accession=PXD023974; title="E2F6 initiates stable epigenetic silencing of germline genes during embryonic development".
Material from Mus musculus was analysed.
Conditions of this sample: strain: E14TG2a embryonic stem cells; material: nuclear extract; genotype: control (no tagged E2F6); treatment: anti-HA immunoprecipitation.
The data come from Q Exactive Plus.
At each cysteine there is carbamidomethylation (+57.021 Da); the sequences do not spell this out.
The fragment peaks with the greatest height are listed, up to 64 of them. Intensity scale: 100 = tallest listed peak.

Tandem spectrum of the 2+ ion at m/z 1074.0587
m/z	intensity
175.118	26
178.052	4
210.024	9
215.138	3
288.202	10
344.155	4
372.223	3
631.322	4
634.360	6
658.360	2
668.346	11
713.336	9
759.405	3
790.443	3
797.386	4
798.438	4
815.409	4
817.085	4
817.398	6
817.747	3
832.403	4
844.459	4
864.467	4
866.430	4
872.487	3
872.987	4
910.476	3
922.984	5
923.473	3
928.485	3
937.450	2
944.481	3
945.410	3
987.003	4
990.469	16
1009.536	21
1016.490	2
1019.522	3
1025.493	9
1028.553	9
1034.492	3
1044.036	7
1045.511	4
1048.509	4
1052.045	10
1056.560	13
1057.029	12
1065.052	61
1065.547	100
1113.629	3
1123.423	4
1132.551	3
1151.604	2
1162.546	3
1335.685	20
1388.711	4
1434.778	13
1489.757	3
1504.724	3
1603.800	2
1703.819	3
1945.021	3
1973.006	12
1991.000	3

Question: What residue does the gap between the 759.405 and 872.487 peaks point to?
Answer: They sit 113.082 apart, and that matches leucine or isoleucine (L/I) (residue mass 113.084).

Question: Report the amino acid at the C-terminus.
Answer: R, that is, arginine.

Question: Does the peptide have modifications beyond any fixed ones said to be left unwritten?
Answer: Negative.

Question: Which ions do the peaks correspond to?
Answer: y1 = 175.118, a2 = 215.138, int TNQ = 344.155, y5 = 658.360, b6 = 713.336, y6 = 759.405, y14++ = 844.459, y15-NH3++ = 864.467, b15++ = 866.430, y7 = 872.487, y15++ = 872.987, b16++ = 922.984, b16++ isotope = 923.473, y16-NH3++ = 944.481, b17++ = 987.003, y17++ = 1009.536, b9-H2O = 1016.490, b9 = 1034.492, precursor-H2O++ = 1065.052, precursor-NH3++ = 1065.547, y9 = 1113.629, b10 = 1162.546, b12 = 1388.711, y12 = 1434.778, b13 = 1489.757, b14 = 1603.800, a17 = 1945.021, b17 = 1973.006

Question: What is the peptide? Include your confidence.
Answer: ELCGPRPSHQLLTNQLQR [secure]

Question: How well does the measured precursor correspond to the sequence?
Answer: The theoretical value, m/z 1074.0606, yields a relative error of -1.7 ppm.

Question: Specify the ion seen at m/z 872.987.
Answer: At m/z 872.987: y15++, corresponding to the last 15 residues (GPRPSHQLLTNQLQR), charge 2+.

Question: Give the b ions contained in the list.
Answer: b6, b9, b10, b12, b13, b14, b15, b16 and b17.

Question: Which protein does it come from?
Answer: THO complex subunit 5 homolog (Thoc5, Q8BKT7), residues 611 to 628.